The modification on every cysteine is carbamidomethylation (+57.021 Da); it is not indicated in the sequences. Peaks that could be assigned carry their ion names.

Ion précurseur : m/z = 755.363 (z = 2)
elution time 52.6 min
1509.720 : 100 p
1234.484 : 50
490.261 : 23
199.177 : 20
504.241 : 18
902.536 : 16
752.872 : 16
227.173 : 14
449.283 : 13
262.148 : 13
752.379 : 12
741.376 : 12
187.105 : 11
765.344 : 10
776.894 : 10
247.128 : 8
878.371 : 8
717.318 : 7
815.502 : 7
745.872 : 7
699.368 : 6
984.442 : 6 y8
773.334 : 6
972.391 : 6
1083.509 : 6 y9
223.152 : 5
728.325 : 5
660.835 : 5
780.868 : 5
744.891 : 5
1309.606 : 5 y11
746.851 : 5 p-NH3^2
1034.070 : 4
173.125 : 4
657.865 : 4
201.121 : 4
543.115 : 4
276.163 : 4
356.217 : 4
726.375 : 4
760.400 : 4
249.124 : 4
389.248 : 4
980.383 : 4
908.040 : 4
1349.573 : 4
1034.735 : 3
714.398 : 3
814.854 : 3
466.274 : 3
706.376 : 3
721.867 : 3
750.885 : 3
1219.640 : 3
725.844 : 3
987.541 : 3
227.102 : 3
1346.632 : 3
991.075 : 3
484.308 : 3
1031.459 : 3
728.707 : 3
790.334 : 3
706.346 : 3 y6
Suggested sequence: SIPEVDYDSIDTR - 90%
Mods: none | Formula: C64H100N16O26 | Theoretical neutral mass: 1508.6995 Da | Matched intensity: 23% | Backbone bonds with an ion: 4 of 12 | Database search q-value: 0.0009 | Organism: Cuniculiplasma divulgatum | Neutral mass: 1508.711 Da

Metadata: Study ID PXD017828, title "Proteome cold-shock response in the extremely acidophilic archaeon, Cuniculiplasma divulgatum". Species of origin: Cuniculiplasma divulgatum. The sample: strain: S5 (JCM 30642T); material: cells; medium: modified DSMZ medium 88. Protease used: trypsin.